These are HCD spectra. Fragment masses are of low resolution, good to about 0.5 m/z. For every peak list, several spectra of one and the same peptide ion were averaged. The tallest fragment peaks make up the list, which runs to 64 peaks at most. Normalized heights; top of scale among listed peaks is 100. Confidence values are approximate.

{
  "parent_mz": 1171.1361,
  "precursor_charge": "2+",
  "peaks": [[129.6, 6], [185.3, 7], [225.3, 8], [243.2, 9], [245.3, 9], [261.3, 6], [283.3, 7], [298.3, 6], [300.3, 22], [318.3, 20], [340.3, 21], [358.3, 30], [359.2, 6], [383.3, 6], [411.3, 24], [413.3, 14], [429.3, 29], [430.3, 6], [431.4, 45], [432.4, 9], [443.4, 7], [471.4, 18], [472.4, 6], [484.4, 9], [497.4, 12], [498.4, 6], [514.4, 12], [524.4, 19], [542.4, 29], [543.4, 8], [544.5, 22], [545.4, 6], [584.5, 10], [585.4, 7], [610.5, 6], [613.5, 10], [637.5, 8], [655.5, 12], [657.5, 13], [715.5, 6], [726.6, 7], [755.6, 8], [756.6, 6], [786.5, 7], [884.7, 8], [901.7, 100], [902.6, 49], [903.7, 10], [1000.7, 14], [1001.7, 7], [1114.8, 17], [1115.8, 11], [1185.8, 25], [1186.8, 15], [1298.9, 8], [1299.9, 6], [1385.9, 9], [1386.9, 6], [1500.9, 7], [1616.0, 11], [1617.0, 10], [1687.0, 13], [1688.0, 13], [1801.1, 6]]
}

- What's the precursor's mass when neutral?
  Taking the proton mass 1.00728 off the m/z and then multiplying by 2 gives 2340.258 Da.

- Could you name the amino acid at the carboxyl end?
  The residue is lysine (K).

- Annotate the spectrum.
  261.3 y2; 318.3 y3; 431.4 y4; 544.5 y5; 657.5 y6; 901.7 y8; 1000.7 y9; 1114.8 y10; 1185.8 y11; 1298.9 y12; 1385.9 y13; 1500.9 y14; 1616.0 y15; 1687.0 y16; 243.2 b2; 358.3 b3; 429.3 b4; 542.4 b5; 655.5 b6; 726.6 b7; 300.3 y3-H2O; 413.3 y4-H2O; 786.5 y7-H2O; 884.7 y8-NH3; 225.3 b2-H2O; 340.3 b3-H2O; 411.3 b4-H2O; 524.4 b5-H2O; 637.5 b6-H2O; 514.4 a5; 359.2 b3+i; 430.3 b4+i; 432.4 y4+i; 543.4 b5+i; 545.4 y5+i; 902.6 y8+i; 1001.7 y9+i; 1115.8 y10+i; 1186.8 y11+i; 1299.9 y12+i; 1386.9 y13+i; 1617.0 y15+i; 1688.0 y16+i

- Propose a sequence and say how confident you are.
  ELDALLADDSLANVPFLILGNK
Match probability: 99%

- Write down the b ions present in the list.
  b2, b3, b4, b5, b6 and b7.

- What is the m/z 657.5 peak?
  m/z 657.5: y6, the last 6 residues (LILGNK), charge 1+.

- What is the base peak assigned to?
  m/z 901.7 represents y8, namely the last 8 residues (PFLILGNK), charge 1+.

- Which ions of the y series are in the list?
  y2, y3, y4, y5, y6, y8, y9, y10, y11, y12, y13, y14, y15 and y16.